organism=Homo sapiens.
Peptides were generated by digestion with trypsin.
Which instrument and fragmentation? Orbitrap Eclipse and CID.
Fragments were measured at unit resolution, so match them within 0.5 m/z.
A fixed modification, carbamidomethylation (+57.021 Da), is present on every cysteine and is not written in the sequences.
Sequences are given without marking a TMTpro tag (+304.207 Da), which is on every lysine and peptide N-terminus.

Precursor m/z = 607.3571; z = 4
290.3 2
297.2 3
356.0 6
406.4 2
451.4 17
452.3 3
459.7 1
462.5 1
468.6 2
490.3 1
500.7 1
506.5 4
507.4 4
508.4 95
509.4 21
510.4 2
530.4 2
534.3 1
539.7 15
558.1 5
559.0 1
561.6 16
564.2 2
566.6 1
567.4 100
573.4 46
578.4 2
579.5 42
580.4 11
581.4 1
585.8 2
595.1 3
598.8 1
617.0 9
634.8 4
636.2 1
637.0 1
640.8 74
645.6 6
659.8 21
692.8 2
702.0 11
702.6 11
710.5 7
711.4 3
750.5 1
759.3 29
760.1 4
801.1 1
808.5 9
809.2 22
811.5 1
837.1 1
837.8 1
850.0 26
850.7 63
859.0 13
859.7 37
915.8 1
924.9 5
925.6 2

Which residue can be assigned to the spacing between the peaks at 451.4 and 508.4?
A residue mass of 57.0, that of glycine (G), matches the observed gap of 57.0.

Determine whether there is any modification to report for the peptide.
No modifications to list.

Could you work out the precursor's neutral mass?
2425.399 Da, which is the difference m/z − 1.00728 multiplied by 4.

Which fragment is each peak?
y4++ = 356.0, y5++ = 406.4, y1 = 451.4, y2 = 508.4, y2 M+1 = 509.4, y3 = 579.5, b7++ = 595.1, b8++ = 645.6, b9++ = 702.0, y4 = 710.5, y4 M+1 = 711.4, b10++ = 759.3, b11++ = 808.5, b12-H2O++ = 850.0, b12++ = 859.0, b13++ = 924.9

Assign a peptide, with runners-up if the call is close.
FRPLQLETINVTMAGK
Estimated probability: 0.99

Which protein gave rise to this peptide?
ATP-dependent DNA helicase Q1 (RECQL, P46063), residues 92 to 107.